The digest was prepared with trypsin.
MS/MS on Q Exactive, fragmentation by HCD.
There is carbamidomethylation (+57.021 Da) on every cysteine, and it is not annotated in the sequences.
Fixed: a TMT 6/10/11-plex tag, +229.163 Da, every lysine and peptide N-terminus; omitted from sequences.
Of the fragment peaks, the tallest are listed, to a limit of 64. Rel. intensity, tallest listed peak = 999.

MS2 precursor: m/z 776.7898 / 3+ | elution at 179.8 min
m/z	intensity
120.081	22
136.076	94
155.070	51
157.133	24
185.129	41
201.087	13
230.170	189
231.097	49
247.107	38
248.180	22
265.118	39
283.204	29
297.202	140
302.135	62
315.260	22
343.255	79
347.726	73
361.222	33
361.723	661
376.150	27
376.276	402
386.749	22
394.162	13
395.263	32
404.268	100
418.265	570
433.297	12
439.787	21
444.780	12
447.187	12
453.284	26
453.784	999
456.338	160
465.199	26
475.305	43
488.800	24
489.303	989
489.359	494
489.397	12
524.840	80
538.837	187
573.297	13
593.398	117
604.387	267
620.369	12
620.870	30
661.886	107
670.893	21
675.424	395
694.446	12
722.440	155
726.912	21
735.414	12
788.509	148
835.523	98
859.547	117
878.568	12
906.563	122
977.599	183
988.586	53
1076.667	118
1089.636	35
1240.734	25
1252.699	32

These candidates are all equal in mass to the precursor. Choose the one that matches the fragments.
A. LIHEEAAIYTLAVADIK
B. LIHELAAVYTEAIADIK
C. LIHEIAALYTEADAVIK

Select B (LIHELAAVYTEAIADIK). b and y ions matched in the spectrum: 10 for A, 26 for B and 14 for C.

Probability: 99%
Identified fragments: [(136.08, "Imm-Y"), (157.13, "internal LA-CO"), (185.13, "internal LA"), (201.09, "internal EA"), (230.17, "intact tag"), (231.10, "internal TE"), (247.11, "internal YT-H2O"), (265.12, "internal YT"), (297.20, "b_3^2"), (302.14, "internal TEA"), (315.26, "a_1"), (343.26, "b_1"), (361.72, "b_4^2"), (376.15, "internal YTE-H2O"), (376.28, "y_1"), (394.16, "internal YTE"), (418.27, "b_5^2"), (444.78, "b_6-H2O^2"), (453.78, "b_6^2"), (456.34, "b_2"), (465.20, "internal YTEA"), (489.30, "b_7^2"), (489.36, "y_2"), (538.84, "b_8^2"), (593.40, "b_3"), (604.39, "y_3"), (620.37, "b_9^2"), (661.89, "b_10-H2O^2"), (670.89, "b_10^2"), (675.42, "y_4"), (694.45, "a_4"), (722.44, "b_4"), (735.41, "b_11^2"), (788.51, "y_5"), (835.52, "b_5"), (859.55, "y_6"), (878.57, "a_6"), (906.56, "b_6"), (977.60, "b_7"), (988.59, "y_7"), (1076.67, "b_8"), (1089.64, "y_8"), (1252.70, "y_9")]